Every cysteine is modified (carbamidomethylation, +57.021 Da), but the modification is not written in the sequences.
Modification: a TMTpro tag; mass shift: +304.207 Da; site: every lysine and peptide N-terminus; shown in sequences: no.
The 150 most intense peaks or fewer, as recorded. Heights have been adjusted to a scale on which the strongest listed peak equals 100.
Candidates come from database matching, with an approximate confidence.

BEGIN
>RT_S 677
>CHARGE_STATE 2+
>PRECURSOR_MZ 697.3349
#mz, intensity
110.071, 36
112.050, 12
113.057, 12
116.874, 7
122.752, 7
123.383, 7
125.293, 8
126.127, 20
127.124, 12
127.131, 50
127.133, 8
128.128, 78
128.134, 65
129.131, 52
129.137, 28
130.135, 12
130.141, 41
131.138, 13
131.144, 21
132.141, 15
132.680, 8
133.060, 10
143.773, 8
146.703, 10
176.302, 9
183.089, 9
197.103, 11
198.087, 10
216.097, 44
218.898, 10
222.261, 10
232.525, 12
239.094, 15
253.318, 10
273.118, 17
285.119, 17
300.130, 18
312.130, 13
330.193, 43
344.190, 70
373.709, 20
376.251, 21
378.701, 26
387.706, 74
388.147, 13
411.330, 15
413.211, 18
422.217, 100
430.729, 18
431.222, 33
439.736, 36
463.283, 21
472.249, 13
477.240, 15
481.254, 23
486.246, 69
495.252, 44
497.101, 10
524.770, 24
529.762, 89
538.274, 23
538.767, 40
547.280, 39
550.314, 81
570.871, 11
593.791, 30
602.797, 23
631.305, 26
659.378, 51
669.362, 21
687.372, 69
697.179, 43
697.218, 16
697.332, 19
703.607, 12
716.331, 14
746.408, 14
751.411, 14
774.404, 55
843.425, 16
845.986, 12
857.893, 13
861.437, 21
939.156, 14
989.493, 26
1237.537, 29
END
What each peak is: 376.251 (b1), 463.283 (b2), 550.314 (b3), 687.372 (b4), 774.404 (b5), 861.437 (b6), 431.222 (b6²⁺), 989.493 (b7), 495.252 (b7²⁺), 538.767 (b8²⁺), 602.797 (b9²⁺), 631.305 (b10²⁺), 300.130 (y4-H2O), 388.147 (y5-NH3), 669.362 (b4-H2O), 843.425 (b6-H2O), 422.217 (b6-H2O²⁺), 486.246 (b7-H2O²⁺), 529.762 (b8-H2O²⁺), 593.791 (b9-H2O²⁺), 659.378 (a4), 746.408 (a5), 697.332 (precursor²⁺), 198.087 (int. SQ-H2O), 216.097 (int. SQ), 273.118 (int. SQG), 312.130 (int. SSH), 110.071 (immonium H), 126.127 (reporter), 127.124 (reporter), 127.131 (reporter), 127.133 (reporter), 128.128 (reporter), 128.134 (reporter), 129.131 (reporter), 129.137 (reporter), 130.135 (reporter), 130.141 (reporter), 131.138 (reporter), 131.144 (reporter), 132.141 (reporter)
Putative IDs:
* ASSHSSQSQGGG [near certain]
Mods: only the fixed ones | Chemical formula: C48[13C]7H89N17[15N]2O23 | Calculated monoisotopic mass: 1392.6554 Da | Error: -0.1 ppm | Explained intensity: 63% | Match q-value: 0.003 | Source protein: Prelamin-A/C (Lmna, P48678) | Location: 402-413 | Species: Mus musculus | Cleavage: one end was not made by the enzyme | Stretches of unproven order: none

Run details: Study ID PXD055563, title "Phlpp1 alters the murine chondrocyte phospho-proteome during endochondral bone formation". Species of origin: Mus musculus. Conditions of this sample: material: chondrocytes; extract: total protein (unenriched); fraction: 02. The digesting enzyme was trypsin. The spectra were recorded on Orbitrap Fusion Lumos.